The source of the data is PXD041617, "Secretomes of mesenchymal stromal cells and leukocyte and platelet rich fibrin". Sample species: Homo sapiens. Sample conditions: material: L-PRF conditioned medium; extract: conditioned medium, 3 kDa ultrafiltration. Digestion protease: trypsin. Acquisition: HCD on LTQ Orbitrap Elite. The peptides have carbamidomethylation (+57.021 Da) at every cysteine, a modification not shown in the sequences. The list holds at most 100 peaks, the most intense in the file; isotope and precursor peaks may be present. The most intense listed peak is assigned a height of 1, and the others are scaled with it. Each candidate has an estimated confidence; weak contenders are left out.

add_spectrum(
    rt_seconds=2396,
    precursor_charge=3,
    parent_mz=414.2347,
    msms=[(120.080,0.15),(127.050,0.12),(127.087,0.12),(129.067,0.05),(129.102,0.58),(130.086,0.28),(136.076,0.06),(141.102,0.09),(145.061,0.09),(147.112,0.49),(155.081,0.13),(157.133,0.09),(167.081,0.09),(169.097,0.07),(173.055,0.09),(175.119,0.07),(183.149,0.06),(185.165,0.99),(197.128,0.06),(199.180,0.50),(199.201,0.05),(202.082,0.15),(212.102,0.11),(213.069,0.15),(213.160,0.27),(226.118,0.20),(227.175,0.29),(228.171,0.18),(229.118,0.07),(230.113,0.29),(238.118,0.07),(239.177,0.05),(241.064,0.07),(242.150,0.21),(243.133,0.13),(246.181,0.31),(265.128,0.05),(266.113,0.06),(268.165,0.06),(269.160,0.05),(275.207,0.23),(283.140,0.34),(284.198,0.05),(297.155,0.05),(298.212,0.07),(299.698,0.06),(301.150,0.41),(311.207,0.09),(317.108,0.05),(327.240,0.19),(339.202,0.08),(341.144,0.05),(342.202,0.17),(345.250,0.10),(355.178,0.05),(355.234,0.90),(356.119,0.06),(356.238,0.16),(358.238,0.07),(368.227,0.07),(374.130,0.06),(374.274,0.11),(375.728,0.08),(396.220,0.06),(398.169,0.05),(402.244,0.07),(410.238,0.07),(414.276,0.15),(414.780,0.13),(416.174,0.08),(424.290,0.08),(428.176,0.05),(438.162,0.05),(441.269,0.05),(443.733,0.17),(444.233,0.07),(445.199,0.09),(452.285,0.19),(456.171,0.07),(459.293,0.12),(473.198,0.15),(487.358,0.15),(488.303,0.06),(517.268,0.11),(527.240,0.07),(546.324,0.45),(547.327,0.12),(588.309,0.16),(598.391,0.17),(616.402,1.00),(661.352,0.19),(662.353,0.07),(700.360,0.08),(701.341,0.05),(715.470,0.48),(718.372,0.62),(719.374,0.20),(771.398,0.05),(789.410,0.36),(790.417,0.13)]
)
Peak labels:
y1 +K 147.112
y2 +V 246.181
y3 +V 345.250
y4 +N 459.293
y5 +S 546.324
y6 +D 661.352
y7 +G 718.372
y8 +A 789.410
y9^2+ +P 443.733
b2 +IL 227.175
b3 +A 298.212
b4 +G 355.234
b5 +P 452.285
y1-H2O 129.102
y1-NH3 130.086
y2-H2O 228.171
y3-H2O 327.240
y7-H2O 700.360
y7-NH3 701.341
y8-H2O 771.398
a2 199.180
a5 424.290
internal AGP 226.118
internal LAG 242.150
internal GPAG 283.140
internal AGPA 297.155
internal SNV 301.150
internal DSN 317.108
internal LAGP 339.202
internal PAGD 341.144
internal GDSN 374.130
internal DSNV 416.174
internal PAGDS 428.176
b4 iso1 356.238
y9^2+ iso1 444.233
y5 iso1 547.327
y6 iso1 662.353
y7 iso1 719.374
y8 iso1 790.417
Proposed sequence: ILAGPAGDSNVVK, 99%
PTMs: none; Molecular formula: C54H93N15O18; Intensity explained: 51%; Taxon: Homo sapiens; Precursor neutral mass: 1239.682 Da; Order not shown by the fragments: none